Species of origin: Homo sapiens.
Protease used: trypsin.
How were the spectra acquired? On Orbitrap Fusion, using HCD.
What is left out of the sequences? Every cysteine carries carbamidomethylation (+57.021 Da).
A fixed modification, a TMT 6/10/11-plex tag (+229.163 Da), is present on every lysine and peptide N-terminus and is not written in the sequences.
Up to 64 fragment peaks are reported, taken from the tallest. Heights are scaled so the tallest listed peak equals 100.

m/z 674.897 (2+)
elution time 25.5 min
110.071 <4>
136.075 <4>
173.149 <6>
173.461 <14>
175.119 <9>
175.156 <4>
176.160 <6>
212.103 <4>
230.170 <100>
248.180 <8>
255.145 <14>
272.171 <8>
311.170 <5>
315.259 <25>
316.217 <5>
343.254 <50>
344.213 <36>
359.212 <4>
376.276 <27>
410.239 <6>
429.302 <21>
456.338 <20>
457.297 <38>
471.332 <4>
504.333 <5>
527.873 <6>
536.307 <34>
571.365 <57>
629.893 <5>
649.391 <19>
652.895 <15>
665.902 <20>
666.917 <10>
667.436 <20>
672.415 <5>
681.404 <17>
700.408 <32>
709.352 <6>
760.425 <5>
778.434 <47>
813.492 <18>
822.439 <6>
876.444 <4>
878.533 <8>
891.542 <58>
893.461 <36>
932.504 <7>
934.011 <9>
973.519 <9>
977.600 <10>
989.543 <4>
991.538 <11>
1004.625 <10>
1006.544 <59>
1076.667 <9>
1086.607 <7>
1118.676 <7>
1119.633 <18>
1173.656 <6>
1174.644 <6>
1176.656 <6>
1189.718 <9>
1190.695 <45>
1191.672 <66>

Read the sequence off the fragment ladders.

The neutral mass calculated from the precursor m/z 674.897 and charge 2+ is 1347.779 Da.

y ladder from the C-terminus, baseline water + proton = 19.018:
y1 376.276: +357.258 = K(+229.16)
y2 536.307: +160.031 = C(+57.02)
y3 649.391: +113.084 = L/I
y4 778.434: +129.043 = E
y5 893.461: +115.027 = D
y6 1006.544: +113.083 = L/I
Delta (MH+ - last y): 342.24 = L/I with the terminal +229.16

b series from the N-terminal end, starting value H+ (1.007):
b1 343.254: +342.247 = L/I with the terminal +229.16
b2 456.338: +113.084 = L/I
b3 571.365: +115.027 = D
b4 700.408: +129.043 = E
b5 813.492: +113.084 = L/I
b6 973.519: +160.027 = C(+57.02)
The last b ion falls 357.26 short of MH+ minus water, which corresponds to K(+229.16)

Peptide: IIDEICK | calculated mass: 1347.784 Da. The ladders do not distinguish L from I.

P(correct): 90%
What each peak is: whole tag = 230.170 | a1 = 315.259 | b1 = 343.254 | y1 = 376.276 | b2 = 456.338 | y2 = 536.307 | b3 = 571.365 | y3 = 649.391 | a4 = 672.415 | b4 = 700.408 | y4-H2O = 760.425 | y4 = 778.434 | b5 = 813.492 | y5 = 893.461 | b6 = 973.519 | y6 = 1006.544